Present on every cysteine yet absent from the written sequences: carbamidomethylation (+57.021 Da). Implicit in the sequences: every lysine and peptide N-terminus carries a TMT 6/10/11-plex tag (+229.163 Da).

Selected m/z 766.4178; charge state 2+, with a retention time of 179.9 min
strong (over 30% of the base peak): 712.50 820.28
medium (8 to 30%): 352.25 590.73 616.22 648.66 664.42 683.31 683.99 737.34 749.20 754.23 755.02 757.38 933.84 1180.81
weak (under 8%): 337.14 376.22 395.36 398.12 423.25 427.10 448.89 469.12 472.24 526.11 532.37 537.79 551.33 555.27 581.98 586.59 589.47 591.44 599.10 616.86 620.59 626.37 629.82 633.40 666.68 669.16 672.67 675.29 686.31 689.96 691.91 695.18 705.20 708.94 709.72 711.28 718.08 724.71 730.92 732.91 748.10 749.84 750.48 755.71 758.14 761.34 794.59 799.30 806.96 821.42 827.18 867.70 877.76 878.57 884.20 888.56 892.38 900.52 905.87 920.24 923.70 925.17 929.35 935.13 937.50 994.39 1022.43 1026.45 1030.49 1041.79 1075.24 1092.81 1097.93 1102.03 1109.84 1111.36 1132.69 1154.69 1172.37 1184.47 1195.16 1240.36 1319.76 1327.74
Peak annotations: y2 +FW = 352.25, y3 +A = 423.25, y6 +PNW = 820.28, y9 +QAI = 1132.69, b5 = 712.50, b7 +PN = 923.70, b9 +WA = 1180.81, b10 +F = 1327.74, parent-H2O++ = 757.38, y6 iso1 = 821.42
Proposed peptides:
1. GLQAIPNWAFW, probability 99%
Mods: only the fixed ones | Molecular formula: C73[13C]4H107N16[15N]O16 | Share of listed intensity explained: 35% | Protein match: Autophagy-related protein 27 (PAPYR_838, A0ABQ8V154) | Protein positions: 186-196 | Species: Paratrimastix pyriformis | Residues the ladder does not order: G1-L2, Q3-I5, P6-N7

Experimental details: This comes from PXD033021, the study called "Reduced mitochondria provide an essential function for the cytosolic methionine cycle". Organism: Paratrimastix pyriformis. Recorded for this sample: material: cells; tmt channels: differential centrifugation subcellular fractions (LOPIT). The digestion used trypsin. The fragmentation method was CID, and the measurements were made on Orbitrap Fusion. MS2 resolution: low (0.5 m/z tolerance).